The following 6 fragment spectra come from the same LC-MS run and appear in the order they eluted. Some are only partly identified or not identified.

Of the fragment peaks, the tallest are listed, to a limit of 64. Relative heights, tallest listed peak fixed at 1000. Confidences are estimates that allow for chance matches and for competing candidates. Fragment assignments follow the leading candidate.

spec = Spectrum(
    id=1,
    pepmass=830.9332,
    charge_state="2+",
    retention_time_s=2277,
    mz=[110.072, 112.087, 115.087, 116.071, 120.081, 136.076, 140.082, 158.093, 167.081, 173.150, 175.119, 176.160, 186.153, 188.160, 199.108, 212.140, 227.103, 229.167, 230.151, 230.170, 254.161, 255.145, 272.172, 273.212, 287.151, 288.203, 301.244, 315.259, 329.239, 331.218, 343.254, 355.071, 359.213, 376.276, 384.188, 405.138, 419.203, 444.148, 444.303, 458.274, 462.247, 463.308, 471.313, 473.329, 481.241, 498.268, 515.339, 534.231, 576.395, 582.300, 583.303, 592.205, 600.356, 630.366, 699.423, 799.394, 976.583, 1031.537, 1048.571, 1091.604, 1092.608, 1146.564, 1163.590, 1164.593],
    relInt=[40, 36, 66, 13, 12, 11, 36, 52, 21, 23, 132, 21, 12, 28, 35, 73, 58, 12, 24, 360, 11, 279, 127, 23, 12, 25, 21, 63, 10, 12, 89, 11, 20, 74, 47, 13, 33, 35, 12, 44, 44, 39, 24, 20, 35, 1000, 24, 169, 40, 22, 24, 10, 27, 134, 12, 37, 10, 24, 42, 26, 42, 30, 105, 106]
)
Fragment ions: -
Rank 1: unknown
Neutral mass: 1659.852 Da

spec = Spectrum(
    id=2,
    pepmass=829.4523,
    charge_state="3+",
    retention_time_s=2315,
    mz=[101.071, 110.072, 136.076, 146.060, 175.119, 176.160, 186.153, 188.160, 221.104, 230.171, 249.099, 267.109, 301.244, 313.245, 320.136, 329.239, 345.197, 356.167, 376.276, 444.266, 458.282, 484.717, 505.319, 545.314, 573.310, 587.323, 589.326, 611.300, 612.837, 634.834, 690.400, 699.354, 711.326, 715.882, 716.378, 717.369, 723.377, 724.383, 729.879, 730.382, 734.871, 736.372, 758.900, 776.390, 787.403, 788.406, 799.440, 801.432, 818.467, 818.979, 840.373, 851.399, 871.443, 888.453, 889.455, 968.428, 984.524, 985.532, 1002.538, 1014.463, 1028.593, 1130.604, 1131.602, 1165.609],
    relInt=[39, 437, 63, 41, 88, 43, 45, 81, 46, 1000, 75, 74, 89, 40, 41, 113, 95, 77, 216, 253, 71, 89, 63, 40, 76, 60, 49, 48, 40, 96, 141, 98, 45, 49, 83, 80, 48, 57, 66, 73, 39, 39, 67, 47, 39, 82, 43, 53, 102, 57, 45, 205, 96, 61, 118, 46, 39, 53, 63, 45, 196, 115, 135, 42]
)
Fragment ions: y1 at 376.276; y2 at 505.319; y4 at 690.400; y7 at 1028.593; b1 at 329.239; b2 at 444.266; b3 at 573.310; b4 at 736.372; b5 at 851.399; b6 at 1014.463; b8 2+ at 729.879; y5-NH3 at 801.432; a1 at 301.244; a3 at 545.314; immonium Q at 101.071; immonium Y at 136.076; intact tag at 230.171; b8 2+ 13C at 730.382
Rank 1: [+229.1629]-VDEYDYSK[+229.1629]PIQGQQ[+0.9840]K[+229.1629]
ID confidence: 98%
Mods: a TMT 6/10/11-plex tag on the N-terminus, a TMT 6/10/11-plex tag on K8, deamidation on Q14 and a TMT 6/10/11-plex tag on K15 | Theoretical neutral mass: 2485.3309 Da | Protein's organism: Mus musculus | Neutral mass: 2485.335 Da

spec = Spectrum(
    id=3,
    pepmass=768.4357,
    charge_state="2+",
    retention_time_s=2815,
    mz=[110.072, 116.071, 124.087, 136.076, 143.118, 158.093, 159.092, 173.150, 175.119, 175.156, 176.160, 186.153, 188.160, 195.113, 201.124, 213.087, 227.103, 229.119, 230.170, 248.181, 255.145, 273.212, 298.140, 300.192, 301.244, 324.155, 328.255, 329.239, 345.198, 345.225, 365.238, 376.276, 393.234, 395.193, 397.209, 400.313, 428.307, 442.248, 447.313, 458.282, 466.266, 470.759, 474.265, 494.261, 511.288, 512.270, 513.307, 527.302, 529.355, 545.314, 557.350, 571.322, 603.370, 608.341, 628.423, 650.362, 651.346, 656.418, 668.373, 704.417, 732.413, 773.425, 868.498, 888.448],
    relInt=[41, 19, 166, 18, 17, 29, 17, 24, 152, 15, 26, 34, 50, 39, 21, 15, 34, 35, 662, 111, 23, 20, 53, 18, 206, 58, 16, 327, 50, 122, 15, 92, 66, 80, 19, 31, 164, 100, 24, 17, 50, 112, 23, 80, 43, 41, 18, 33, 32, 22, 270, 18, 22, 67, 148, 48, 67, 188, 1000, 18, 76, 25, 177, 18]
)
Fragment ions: -
Rank 1: not identified
Neutral mass: 1534.857 Da

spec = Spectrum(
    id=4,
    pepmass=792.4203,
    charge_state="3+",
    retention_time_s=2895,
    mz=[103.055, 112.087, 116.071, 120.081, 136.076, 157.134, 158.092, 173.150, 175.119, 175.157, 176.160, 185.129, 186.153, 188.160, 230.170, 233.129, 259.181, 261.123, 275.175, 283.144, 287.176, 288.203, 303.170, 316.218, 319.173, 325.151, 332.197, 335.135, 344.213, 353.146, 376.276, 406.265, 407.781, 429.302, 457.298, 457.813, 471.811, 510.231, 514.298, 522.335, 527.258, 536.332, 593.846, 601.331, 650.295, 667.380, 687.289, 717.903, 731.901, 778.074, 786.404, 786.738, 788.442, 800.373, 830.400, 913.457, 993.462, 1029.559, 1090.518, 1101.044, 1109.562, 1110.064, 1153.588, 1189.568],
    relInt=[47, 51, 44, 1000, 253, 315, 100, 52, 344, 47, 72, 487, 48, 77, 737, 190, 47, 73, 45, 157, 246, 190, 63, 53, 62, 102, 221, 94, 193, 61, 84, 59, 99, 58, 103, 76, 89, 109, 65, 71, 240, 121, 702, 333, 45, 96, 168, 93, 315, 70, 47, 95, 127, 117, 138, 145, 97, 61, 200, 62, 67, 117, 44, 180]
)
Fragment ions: y1 at 175.119; y5 at 527.258; y6 at 687.289; y7 at 800.373; y8 at 913.457; y10 at 1189.568; b1 at 344.213; b2 at 457.298; b3 2+ at 407.781; b4 2+ at 471.811; b5 2+ at 536.332; b6 2+ at 593.846; b7 2+ at 667.380; b8 2+ at 731.901; b9 2+ at 788.442; y1-NH3 at 158.092; y5-NH3 at 510.231; a1 at 316.218; a2 at 429.302; precursor-NH3 3+ at 786.738; int(PD[-18.0106]GT) at 353.146; immonium R-NH3 at 112.087; immonium F at 120.081; intact tag at 230.170
Rank 1: [+229.1629]-NLK[+229.1629]QEDFELLC[+57.0215]PD[-18.0106]GTR
ID confidence: 85%
Mods: a TMT 6/10/11-plex tag on the N-terminus, a TMT 6/10/11-plex tag on K3, carbamidomethylation on C11 and dehydration on D13 | Theoretical neutral mass: 2374.2357 Da | Neutral mass: 2374.239 Da

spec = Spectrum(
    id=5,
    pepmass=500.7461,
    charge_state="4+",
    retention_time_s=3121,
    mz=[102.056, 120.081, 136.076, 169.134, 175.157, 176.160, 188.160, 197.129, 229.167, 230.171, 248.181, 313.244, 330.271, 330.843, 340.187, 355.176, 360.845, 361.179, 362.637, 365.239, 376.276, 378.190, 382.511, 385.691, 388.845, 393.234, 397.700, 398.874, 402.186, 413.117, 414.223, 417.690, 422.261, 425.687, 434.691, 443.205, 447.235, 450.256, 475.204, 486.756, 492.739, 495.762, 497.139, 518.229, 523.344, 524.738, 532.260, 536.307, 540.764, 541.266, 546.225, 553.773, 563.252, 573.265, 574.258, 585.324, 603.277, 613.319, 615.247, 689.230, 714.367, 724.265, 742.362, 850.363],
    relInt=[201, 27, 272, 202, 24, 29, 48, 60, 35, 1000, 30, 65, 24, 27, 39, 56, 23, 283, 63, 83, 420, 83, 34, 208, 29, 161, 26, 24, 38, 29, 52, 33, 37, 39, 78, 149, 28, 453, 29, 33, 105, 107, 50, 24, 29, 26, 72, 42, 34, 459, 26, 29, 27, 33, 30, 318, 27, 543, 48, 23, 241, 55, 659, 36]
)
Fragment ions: y1 at 376.276; y2 at 536.307; y5 2+ at 475.204; y6 2+ at 524.738; y7 2+ at 573.265; b1 at 393.234; b2 at 450.256; b3 at 613.319; b4 at 742.362; y5-CH4SO 2+ at 443.205; y6-CH4SO 2+ at 492.739; y7-CH4SO 2+ at 541.266; a1 at 365.239; a2 at 422.261; a3 at 585.324; a4 at 714.367; int(PV-CO) at 169.134; int(PV) at 197.129; int(EIP) at 340.187; int(PVD[+37.9469]M[+15.9949]) at 497.139; immonium E at 102.056; immonium Y at 136.076; intact tag at 230.171
Rank 1: [+229.1629]-YGYEIPVDM[+15.9949]LC[+57.0215]K[+229.1629] + a calcium ion in place of two protons (+37.947 Da) (site open)
ID confidence: 90%
Protein's organism: Mus musculus | Neutral mass: 1998.955 Da

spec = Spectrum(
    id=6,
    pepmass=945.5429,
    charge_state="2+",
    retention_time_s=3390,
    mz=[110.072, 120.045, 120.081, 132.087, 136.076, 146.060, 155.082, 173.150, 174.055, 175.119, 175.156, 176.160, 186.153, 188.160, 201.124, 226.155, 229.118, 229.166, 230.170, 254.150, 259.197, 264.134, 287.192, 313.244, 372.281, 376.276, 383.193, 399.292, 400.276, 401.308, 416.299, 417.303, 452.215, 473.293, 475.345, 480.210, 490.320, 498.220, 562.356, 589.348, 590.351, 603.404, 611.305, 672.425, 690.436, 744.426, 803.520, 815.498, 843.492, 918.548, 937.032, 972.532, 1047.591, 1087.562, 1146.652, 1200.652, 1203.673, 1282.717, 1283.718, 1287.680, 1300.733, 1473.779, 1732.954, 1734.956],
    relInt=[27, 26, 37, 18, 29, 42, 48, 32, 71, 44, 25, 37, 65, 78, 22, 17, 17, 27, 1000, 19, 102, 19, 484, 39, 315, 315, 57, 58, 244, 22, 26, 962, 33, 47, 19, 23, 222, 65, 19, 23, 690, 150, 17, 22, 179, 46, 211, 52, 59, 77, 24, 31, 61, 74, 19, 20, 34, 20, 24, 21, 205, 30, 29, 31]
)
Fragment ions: y1 at 376.276; y2 at 490.320; y3 at 603.404; y4 at 690.436; y5 at 803.520; y6 at 918.548; y7 at 1047.591; y8 at 1146.652; y9 at 1203.673; y10 at 1300.733; b1 at 287.192; b2 at 400.276; b3 at 590.351; b5 at 744.426; b6 at 843.492; b7 at 972.532; b8 at 1087.562; b9 at 1200.652; b10 at 1287.680; y2-NH3 at 473.293; y4-H2O at 672.425; y10-H2O at 1282.717; y11-NH3 at 1473.779; a1 at 259.197; a2 at 372.281; a3 at 562.356; a6 at 815.498; precursor-NH3 2+ at 937.032; int(PG) at 155.082; int(LS) at 201.124; int(VE) at 229.118; int(PGV) at 254.150; int(PGVE) at 383.193; int(PGVED) at 498.220; int(PGVEDL) at 611.305; intact tag at 230.170; y10-H2O 13C at 1283.718
Rank 1: [+229.1629]-GLW[+3.9949]PGVEDLSLNK[+229.1629]
ID confidence: 90%
Mods: a TMT 6/10/11-plex tag on the N-terminus, oxidation to kynurenine on W3 and a TMT 6/10/11-plex tag on K13 | Theoretical neutral mass: 1889.0664 Da | Protein's organism: Mus musculus | Neutral mass: 1889.071 Da

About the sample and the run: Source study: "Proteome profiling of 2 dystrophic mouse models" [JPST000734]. Source organism: Mus musculus. Sample details: strain: C57BL/6 background; material: tibialis anterior muscle; health: mixed: healthy and Duchenne muscular dystrophy models; time: 16 weeks of age; multiplexed genotypes: wild type, mdx, mdx52 (3 mice each); fraction: IEF fraction 37. The digesting enzyme was trypsin. The measurements used Q Exactive as the mass spectrometer and HCD for fragmentation.